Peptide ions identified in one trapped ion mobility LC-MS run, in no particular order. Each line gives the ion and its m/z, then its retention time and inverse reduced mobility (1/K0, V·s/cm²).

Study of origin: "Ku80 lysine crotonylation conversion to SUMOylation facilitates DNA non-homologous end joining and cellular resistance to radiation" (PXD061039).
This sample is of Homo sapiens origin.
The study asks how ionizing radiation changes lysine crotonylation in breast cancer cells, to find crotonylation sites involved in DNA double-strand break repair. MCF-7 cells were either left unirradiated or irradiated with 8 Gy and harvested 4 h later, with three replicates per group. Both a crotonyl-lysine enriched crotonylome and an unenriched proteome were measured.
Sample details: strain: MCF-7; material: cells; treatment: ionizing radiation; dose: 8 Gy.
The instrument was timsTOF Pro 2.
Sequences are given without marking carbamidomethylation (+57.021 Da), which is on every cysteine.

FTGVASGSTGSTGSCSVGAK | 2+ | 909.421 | 12.0 min | 1.130
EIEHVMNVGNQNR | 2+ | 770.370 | 11.0 min | 1.023
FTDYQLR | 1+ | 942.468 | 19.6 min | 1.232
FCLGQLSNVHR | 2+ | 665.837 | 28.0 min | 0.997
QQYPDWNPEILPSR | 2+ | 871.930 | 51.0 min | 1.077
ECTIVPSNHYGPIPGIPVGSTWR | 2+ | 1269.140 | 59.5 min | 1.298
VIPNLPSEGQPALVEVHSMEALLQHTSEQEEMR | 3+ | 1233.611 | 76.9 min | 1.150
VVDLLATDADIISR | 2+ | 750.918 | 61.8 min | 1.048
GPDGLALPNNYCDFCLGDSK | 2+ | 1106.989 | 60.5 min | 1.205
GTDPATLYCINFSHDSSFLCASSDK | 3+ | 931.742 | 61.5 min | 1.009
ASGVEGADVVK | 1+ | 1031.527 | 9.0 min | 1.161
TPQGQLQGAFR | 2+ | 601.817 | 18.2 min | 0.895
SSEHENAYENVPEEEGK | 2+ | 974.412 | 8.4 min | 1.115
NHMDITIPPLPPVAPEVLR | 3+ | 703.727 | 74.2 min | 0.888
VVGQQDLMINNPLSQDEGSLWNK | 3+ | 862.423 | 68.4 min | 0.959
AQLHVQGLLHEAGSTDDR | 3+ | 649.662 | 23.7 min | 0.937
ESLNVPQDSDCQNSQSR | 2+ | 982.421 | 11.8 min | 1.125
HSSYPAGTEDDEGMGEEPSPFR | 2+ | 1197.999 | 28.5 min | 1.225
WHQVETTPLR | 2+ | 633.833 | 12.7 min | 0.930
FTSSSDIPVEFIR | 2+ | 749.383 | 53.3 min | 1.013
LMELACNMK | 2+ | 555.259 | 25.2 min | 0.905
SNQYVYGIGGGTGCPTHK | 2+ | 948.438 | 15.9 min | 1.188
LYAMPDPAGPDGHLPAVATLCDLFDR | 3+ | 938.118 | 80.5 min | 1.019
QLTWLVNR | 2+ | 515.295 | 37.2 min | 0.858
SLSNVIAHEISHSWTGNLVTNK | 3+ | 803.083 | 54.2 min | 0.968
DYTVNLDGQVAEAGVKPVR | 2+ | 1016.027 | 39.2 min | 1.258
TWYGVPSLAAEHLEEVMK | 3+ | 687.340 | 67.6 min | 0.930
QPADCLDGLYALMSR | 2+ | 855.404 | 71.3 min | 1.091
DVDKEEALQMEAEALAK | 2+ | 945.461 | 46.1 min | 1.158
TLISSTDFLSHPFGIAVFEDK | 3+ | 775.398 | 80.0 min | 0.943
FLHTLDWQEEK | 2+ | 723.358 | 31.1 min | 1.020
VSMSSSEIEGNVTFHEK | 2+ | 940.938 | 27.6 min | 1.215
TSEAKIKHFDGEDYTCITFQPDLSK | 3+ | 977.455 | 68.2 min | 1.026
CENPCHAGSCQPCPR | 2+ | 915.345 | 5.3 min | 1.091
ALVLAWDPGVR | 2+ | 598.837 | 55.3 min | 0.912
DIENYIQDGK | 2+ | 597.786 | 27.9 min | 0.915
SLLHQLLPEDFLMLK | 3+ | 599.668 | 78.9 min | 0.888
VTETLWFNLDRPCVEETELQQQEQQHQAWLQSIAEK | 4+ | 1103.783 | 74.9 min | 0.971
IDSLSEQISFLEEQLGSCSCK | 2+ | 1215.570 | 79.8 min | 1.286
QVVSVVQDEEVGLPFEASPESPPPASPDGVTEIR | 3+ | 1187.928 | 71.7 min | 1.105
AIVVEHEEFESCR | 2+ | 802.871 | 17.7 min | 1.079
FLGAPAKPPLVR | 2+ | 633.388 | 29.5 min | 0.995
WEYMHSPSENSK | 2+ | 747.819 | 11.7 min | 1.022
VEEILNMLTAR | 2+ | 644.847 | 59.2 min | 0.951
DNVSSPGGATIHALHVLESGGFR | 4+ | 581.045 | 56.5 min | 0.898
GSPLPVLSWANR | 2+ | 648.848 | 57.2 min | 0.952
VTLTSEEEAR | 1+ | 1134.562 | 9.1 min | 1.159
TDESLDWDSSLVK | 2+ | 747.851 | 46.3 min | 1.022
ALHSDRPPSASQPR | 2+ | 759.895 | 3.4 min | 1.024
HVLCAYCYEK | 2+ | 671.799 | 10.6 min | 0.985
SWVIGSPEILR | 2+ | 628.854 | 55.9 min | 0.941
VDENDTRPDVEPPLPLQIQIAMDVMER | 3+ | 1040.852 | 82.9 min | 1.062
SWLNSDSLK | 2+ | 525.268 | 28.6 min | 0.883
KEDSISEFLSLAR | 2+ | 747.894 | 56.4 min | 1.028
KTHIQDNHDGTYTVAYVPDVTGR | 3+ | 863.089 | 24.7 min | 0.990
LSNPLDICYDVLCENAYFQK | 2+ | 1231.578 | 78.1 min | 1.346
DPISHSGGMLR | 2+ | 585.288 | 12.0 min | 0.907
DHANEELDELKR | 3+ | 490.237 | 9.6 min | 0.786
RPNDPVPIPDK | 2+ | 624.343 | 13.7 min | 0.928